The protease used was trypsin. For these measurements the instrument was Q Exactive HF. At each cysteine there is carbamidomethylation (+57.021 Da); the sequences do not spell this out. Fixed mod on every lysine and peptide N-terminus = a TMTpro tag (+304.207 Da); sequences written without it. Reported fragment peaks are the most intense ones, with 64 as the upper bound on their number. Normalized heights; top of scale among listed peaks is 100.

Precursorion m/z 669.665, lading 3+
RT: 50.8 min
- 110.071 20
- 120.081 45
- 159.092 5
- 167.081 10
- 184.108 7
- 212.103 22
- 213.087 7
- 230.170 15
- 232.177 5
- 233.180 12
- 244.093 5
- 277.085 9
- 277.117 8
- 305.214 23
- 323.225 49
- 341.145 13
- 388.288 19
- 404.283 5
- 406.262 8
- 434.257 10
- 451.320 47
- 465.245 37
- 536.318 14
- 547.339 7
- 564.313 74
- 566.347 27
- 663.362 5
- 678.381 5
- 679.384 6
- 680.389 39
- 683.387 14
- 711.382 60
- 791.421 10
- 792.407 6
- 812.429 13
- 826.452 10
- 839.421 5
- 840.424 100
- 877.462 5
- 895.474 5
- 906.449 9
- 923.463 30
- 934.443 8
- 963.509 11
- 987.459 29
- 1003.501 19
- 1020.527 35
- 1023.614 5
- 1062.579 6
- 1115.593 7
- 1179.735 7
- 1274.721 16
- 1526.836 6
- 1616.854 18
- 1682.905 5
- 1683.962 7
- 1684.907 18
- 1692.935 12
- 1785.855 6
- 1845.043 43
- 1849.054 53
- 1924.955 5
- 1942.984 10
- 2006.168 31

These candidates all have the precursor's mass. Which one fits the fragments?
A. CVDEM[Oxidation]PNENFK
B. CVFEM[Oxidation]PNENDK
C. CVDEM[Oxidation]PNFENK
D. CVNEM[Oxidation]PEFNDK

(B)
Matches (b and y ions) = 3 for A, 9 for B, 3 for C and 5 for D.

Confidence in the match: 0.99
Marked peaks:
| m/z | ion |
|---|---|
| 120.081 | Imm-F |
| 184.108 | internal PN-CO |
| 212.103 | internal PN |
| 244.093 | internal NE |
| 277.085 | internal EM[Oxidation] |
| 277.117 | internal FE |
| 305.214 | intact tag |
| 341.145 | internal PNE |
| 451.320 | y1 |
| 465.245 | b1 |
| 536.318 | a2 |
| 564.313 | b2 |
| 566.347 | y2 |
| 663.362 | y3-NH3 |
| 680.389 | y3 |
| 683.387 | a3 |
| 711.382 | b3 |
| 791.421 | y4-H2O |
| 792.407 | y4-NH3 |
| 812.429 | a4 |
| 840.424 | b4 |
| 906.449 | y5-NH3 |
| 923.463 | b5-CH4SO |
| 987.459 | b5 |
| 1003.501 | y6-NH3 |
| 1020.527 | y6 |